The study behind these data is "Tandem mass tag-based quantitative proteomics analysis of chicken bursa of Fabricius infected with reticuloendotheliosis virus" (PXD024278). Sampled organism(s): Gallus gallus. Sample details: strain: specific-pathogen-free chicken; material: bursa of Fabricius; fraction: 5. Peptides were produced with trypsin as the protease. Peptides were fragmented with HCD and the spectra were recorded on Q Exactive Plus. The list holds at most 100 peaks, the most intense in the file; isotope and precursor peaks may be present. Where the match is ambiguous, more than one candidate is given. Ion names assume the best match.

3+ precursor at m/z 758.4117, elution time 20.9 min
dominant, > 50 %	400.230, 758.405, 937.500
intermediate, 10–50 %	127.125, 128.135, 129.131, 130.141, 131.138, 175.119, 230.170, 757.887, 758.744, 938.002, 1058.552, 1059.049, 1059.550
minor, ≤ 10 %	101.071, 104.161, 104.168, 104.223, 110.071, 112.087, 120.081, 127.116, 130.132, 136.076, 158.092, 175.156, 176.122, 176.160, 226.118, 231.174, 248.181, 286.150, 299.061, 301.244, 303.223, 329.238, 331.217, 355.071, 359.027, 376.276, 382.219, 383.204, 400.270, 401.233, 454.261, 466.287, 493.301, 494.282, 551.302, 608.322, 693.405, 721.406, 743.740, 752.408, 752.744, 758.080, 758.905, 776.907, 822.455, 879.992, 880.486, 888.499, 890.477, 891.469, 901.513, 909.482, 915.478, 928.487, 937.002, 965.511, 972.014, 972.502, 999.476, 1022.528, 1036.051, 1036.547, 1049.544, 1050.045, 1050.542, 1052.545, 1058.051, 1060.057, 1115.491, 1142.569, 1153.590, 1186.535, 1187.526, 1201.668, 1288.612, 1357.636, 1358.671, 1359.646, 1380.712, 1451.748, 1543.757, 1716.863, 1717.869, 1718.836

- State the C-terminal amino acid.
  Arginine [R].

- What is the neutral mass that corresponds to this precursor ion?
  Multiplying (m/z − 1.00728) by 3 gives a neutral mass of 2272.213 Da.

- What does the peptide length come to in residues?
  Residues: 16.

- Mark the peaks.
  101.07 immonium Q, 112.09 immonium R-NH3, 127.13 reporter, 128.14 reporter, 129.13 reporter, 130.13 reporter, 130.14 reporter, 131.14 reporter, 136.08 immonium Y, 158.09 y1-NH3, 175.12 y1, 176.12 y1 13C, 226.12 int. PQ, 230.17 whole tag, 231.17 whole tag 13C, 286.15 y2-NH3, 303.22 a1, 331.22 b1, 382.22 y3-H2O, 383.20 y3-NH3, 400.23 y3, 401.23 y3 13C, 466.29 a2, 493.30 y6^2, 494.28 b2, 551.30 b3, 608.32 b4, 721.41 b5, 752.41 p-H2O^3, 752.74 p-H2O^3 13C, 758.41 p^3, 758.74 p^3 13C, 776.91 y11^2, 822.46 b6, 879.99 b12^2, 890.48 y14^2, 891.47 b7-H2O, 909.48 b7, 928.49 b13-H2O^2, 937.50 b13^2, 938.00 b13^2 13C, 972.01 y15^2, 1050.05 b15^2, 1050.54 b15^2 13C, 1201.67 y8, 1288.61 b10, 1451.75 y10

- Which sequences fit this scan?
  [TMT6plex]-TYGGITSYSELK[TMT6plex]DPQR, confident, 99%